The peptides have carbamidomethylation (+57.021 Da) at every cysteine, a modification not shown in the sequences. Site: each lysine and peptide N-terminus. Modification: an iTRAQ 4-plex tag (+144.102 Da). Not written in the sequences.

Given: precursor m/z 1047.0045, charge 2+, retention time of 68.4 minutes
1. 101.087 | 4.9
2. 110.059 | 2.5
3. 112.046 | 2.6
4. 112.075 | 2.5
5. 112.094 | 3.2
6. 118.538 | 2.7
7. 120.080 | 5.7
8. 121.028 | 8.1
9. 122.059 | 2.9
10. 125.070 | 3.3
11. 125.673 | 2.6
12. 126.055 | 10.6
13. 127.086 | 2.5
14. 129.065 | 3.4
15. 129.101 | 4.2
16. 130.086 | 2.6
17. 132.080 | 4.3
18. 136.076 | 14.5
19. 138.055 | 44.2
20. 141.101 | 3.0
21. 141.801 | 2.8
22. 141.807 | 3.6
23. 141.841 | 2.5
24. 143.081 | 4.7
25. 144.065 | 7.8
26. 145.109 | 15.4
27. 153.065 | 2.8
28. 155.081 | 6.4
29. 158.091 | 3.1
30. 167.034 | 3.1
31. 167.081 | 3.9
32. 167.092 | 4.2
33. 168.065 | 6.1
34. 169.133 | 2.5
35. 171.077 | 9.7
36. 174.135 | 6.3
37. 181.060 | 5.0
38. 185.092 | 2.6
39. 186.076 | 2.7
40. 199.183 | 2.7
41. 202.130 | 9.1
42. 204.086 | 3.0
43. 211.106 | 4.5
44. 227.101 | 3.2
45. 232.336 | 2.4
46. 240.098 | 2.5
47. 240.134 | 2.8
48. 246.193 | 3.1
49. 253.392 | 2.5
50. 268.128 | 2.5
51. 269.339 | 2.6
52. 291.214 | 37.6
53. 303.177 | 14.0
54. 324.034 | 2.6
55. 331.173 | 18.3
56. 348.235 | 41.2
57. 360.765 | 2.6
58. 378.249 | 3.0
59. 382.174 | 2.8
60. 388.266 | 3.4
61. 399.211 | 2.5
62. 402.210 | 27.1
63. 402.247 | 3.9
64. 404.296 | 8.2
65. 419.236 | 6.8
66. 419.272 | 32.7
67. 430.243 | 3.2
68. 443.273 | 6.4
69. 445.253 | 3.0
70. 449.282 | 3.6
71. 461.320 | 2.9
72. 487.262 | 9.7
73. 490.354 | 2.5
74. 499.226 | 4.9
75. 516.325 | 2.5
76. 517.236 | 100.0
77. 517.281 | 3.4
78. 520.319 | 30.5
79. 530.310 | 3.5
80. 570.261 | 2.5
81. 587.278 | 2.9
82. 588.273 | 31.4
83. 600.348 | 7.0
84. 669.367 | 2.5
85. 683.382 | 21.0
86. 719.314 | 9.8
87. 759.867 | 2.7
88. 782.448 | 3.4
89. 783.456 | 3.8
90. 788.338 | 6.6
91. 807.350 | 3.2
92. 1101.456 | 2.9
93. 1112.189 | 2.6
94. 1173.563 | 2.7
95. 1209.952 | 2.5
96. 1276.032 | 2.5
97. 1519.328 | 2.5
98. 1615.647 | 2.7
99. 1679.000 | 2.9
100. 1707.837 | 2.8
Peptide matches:
1. GEADAMSLDGGYVYTAGK [confident]
Formula: C85[13C]6H141N21[15N]2O31S; Precursor mass error: -3.9 ppm; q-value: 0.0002; Protein: Lactotransferrin (LTF, P02788); Protein's organism: Homo sapiens; Order not fixed by the main ion series: S7-Y12
Peak identities: 291.214 (y1), 348.235 (y2), 419.272 (y3), 520.319 (y4), 683.382 (y5), 782.448 (y6), 202.130 (b1), 331.173 (b2), 402.210 (b3), 517.236 (b4), 588.273 (b5), 719.314 (b6), 402.247 (y3-NH3), 499.226 (b4-H2O), 570.261 (b5-H2O), 788.338 (b7-H2O), 174.135 (a1), 303.177 (a2), 129.065 (internal-AG), 136.076 (Y immonium), 145.109 (tag ion)

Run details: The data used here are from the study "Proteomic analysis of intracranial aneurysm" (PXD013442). Origin (species): Homo sapiens. Conditions of this sample: material: brain vessel tissue; groups in itraq mix: control and three intracranial aneurysm subgroups (pooled). The sample was digested using trypsin. The instrument in this experiment was LTQ Orbitrap; ions were fragmented by HCD.